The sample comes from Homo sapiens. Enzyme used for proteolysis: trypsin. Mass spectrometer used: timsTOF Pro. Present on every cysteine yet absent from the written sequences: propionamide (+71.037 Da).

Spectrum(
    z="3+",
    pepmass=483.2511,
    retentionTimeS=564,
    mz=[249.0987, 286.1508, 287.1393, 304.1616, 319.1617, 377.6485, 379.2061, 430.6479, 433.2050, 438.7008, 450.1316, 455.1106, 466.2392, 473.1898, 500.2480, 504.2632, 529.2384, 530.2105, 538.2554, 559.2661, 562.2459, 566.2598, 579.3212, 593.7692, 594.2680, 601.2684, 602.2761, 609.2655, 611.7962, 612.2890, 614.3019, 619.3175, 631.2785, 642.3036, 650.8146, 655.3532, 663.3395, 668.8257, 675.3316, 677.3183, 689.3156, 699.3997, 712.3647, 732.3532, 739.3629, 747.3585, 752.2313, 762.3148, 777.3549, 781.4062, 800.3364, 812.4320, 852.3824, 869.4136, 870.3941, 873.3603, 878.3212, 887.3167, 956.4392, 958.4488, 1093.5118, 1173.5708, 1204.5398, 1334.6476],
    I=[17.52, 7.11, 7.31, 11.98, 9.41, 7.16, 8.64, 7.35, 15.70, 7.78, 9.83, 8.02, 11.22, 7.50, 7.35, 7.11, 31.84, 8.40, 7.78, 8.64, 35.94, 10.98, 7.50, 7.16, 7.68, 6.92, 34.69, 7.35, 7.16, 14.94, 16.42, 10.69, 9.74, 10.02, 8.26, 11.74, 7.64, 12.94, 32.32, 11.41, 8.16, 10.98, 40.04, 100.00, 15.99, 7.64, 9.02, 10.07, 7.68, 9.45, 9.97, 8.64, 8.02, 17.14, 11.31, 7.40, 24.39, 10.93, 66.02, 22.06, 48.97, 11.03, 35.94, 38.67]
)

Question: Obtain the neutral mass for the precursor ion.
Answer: Computed: 1446.731 Da. Method: (m/z − 1.00728) × 3.

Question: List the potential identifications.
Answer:
1) ILQHSHGIEEER (prob. 99%)

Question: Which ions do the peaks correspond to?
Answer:
286.1508 → y2-H2O
304.1616 → y2
379.2061 → internal LQH
433.2050 → y3
466.2392 → internal LQHS
538.2554 → y9-H2O 2+
562.2459 → y4
579.3212 → b5
602.2761 → y10-H2O 2+
675.3316 → y5
732.3532 → y6
852.3824 → y7-NH3
869.4136 → y7
956.4392 → y8
1093.5118 → y9
1204.5398 → y10-NH3
1334.6476 → y11

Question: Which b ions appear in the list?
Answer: b5.

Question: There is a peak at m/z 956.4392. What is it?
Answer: The peak at m/z 956.4392 is y8: the last 8 residues (SHGIEEER), charge 1+.

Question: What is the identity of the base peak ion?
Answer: At m/z 732.3532: y6, corresponding to the last 6 residues (GIEEER), charge 1+.

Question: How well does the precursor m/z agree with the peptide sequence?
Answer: The theoretical m/z is 483.2478, which gives an error of +6.8 ppm.